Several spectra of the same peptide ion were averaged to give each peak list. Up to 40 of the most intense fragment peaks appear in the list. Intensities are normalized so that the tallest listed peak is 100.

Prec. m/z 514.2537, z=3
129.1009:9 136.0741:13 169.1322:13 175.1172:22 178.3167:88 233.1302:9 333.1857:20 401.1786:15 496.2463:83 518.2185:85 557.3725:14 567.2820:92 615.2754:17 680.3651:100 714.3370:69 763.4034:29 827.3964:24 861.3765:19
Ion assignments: [(175.1172, "y1"), (333.1857, "y3"), (496.2463, "y4"), (567.2820, "y5"), (680.3651, "y6"), (827.3964, "y7"), (518.2185, "b5"), (615.2754, "b6"), (714.3370, "b7"), (861.3765, "b8"), (763.4034, "y7-64"), (136.0741, "Y immonium")]
Peptide matches:
  PGYEAPVM[Oxidation]LAYSAR, firm
Modifications: oxidation on M8; Elemental formula: C69H105N17O21S; Calculated monoisotopic mass: 1539.7392 Da; Bond coverage: 8 of 13; Order not shown by the fragments: P1-A5, S12-A13

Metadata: Sample origin: Escherichia coli. Ions fragmented via HCD.